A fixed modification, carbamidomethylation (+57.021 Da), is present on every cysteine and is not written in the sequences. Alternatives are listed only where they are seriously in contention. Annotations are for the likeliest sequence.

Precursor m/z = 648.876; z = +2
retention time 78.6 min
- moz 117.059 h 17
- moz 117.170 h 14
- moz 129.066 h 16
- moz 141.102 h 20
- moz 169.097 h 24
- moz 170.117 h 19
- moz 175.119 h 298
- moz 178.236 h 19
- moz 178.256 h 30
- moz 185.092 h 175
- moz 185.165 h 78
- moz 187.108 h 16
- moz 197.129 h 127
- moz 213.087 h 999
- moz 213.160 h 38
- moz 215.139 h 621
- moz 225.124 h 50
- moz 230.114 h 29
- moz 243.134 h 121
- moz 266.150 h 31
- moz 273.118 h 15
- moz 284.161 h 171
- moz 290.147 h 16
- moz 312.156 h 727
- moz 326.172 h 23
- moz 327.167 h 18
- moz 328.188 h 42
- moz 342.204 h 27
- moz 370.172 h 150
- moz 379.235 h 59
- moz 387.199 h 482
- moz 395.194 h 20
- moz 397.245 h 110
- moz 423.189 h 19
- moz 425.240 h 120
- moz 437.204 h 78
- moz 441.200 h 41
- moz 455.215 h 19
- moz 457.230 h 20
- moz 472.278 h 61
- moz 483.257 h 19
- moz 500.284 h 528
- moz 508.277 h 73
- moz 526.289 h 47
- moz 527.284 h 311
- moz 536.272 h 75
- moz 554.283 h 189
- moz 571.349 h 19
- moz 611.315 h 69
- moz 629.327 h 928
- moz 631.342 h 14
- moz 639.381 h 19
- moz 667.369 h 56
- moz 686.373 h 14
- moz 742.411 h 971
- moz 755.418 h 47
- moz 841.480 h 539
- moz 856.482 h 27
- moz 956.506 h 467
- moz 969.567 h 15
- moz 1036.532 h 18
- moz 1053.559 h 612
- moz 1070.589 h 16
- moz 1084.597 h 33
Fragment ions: 472.278: y4 | 571.349: y5 +V | 686.373: y6 +D | 856.482: y8 +GI | 969.567: y9 +L | 1084.597: y10 +D | 213.160: b2 +VI | 328.188: b3 +D | 185.165: a2
Shortlist:
  VIDLGIDVPVEK (confidence 90%)
Modifications: none
Calculated monoisotopic mass: 1295.7337 Da
Share of listed intensity explained: 3%
Observed mass: 1295.737 Da
Order not shown by the fragments: V1-I2, G5-I6, P9-K12
Likely co-fragmented peptide: ELPDVIEIPDR [z=2] - 175.119: y1 | 243.134: b2 | 290.147: y2 | 387.199: y3 | 455.215: b4 | 500.284: y4 | 554.283: b5 | 629.327: y5 | 667.369: b6 | 742.411: y6 | 841.480: y7 | 956.506: y8 | 1053.559: y9

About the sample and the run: Sample source (organism): Moorella thermoacetica ATCC 39073. Sample conditions: strain: ATCC 39073. Digest: trypsin. The peptide ions were fragmented by HCD; the mass spectrometer was Orbitrap Fusion Lumos.